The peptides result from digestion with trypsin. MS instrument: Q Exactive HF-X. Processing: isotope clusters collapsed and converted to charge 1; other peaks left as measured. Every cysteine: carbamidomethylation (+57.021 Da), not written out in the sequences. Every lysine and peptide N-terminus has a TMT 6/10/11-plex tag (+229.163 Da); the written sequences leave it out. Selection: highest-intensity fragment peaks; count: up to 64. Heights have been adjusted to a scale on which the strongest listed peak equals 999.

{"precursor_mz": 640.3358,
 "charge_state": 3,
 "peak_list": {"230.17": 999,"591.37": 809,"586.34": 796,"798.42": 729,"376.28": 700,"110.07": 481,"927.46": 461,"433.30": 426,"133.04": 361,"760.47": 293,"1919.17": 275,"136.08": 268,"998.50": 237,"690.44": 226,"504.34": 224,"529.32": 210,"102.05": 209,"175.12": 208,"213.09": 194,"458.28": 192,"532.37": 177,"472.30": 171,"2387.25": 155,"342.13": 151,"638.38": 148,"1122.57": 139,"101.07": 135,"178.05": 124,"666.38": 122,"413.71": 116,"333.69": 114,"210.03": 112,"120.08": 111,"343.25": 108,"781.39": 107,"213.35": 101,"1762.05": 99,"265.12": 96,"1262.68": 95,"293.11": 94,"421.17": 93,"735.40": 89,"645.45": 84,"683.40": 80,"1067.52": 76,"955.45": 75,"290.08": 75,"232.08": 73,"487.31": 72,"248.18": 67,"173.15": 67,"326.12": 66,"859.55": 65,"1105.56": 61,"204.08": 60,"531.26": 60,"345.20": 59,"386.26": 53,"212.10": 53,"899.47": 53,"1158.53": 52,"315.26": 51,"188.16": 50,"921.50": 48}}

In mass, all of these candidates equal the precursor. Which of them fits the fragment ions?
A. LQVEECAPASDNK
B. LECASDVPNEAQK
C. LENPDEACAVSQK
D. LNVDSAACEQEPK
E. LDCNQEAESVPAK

Choice C (LENPDEACAVSQK).

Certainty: 99%
Ions assigned: cleaved tag (230.17); y(3) (591.37); b(3) (586.34); b(5) (798.42); y(1) (376.28); b(6) (927.46); immonium C(cam) (133.04); b(7) (998.50); y(4) (690.44); y(2) (504.34); immonium E (102.05); int. PD (213.09); b(2) (472.30); int. PDE (342.13); immonium Q (101.07); b(1) (343.25); b(5)-NH3 (781.39); int. AC (232.08); y(2)-NH3 (487.31); int. AC-CO (204.08); int. NP (212.10); a(6) (899.47); b(8) (1158.53); a(1) (315.26); y(6) (921.50)